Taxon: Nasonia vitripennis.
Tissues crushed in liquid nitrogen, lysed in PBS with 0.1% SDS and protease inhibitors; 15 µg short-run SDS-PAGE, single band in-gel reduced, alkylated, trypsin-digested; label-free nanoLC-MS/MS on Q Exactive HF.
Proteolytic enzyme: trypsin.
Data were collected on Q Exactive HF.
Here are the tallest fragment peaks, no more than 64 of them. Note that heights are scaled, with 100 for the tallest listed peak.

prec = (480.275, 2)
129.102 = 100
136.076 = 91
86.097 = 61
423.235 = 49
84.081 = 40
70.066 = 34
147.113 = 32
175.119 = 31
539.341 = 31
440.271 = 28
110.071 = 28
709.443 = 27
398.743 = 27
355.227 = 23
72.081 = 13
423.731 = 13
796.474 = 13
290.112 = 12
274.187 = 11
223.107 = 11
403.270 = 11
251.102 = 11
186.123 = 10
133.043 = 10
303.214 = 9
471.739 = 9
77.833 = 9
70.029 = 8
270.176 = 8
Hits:
- YSGLVHRK [near certain]
Modifications: none
Explained intensity: 74%
Bond coverage: 6 of 7
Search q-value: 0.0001
Residues the ladder does not order: G3-L4
Annotated peaks:
* 72.081 = imm(V)
* 84.081 = imm(K-17)
* 86.097 = imm(L/I)
* 110.071 = imm(H)
* 129.102 = y(1)-18
* 136.076 = imm(Y)
* 147.113 = y(1)
* 223.107 = a(2)
* 251.102 = b(2)
* 270.176 = y(4)^2
* 290.112 = b(3)-18
* 303.214 = y(2)
* 355.227 = y(6)^2
* 398.743 = y(7)^2
* 440.271 = y(3)
* 539.341 = y(4)
* 709.443 = y(6)
* 796.474 = y(7)